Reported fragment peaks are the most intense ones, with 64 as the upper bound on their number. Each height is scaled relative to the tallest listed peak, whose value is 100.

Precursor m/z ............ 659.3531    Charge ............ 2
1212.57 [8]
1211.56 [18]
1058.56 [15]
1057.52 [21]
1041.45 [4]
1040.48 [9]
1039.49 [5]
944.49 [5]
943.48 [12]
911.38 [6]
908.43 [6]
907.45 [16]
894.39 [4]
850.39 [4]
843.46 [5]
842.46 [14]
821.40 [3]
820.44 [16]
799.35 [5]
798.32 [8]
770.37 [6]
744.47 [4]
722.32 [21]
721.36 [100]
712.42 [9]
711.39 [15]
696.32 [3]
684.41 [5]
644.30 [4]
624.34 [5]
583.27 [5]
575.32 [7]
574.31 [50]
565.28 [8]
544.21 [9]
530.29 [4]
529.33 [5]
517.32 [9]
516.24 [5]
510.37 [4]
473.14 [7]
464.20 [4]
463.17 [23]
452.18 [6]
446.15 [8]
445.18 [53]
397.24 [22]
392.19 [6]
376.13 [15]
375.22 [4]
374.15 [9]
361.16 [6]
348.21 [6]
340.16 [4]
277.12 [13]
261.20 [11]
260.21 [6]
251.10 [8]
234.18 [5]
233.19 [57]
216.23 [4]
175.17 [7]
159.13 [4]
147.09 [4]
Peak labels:
mz,ion
147.09,y1 +K
260.21,y2 +L
397.24,y3 +H
510.37,y4 +I
624.34,y5 +N
711.39,y6 +S
842.46,y7 +M
943.48,y8 +T
1057.52,y9 +N
529.33,y9(2+)
261.20,b2 +FI
375.22,b3 +N
1039.49,y9-H2O
233.19,a2
1040.48,b9-H2O or y9-NH3
712.42,y6 isotope
843.46,y7 isotope
944.49,y8 isotope
ID: FINTMSNIHLK
How sure: almost certain
Modified residues: none
Monoisotopic mass: 1316.6911 Da
Error: +0.4 ppm
Backbone bonds with an ion: 9 of 10
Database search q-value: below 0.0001
From protein: DUF4231 domain-containing protein (Tery_0373, Q119I2)
Species: Trichodesmium erythraeum
Measured neutral mass: 1316.692 Da

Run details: Organism: Trichodesmium erythraeum IMS101. Sample conditions: strain: IMS101. Proteins were digested with trypsin. What were the spectra measured on? Orbitrap Fusion. Fragment m/z values are accurate only to about 0.5.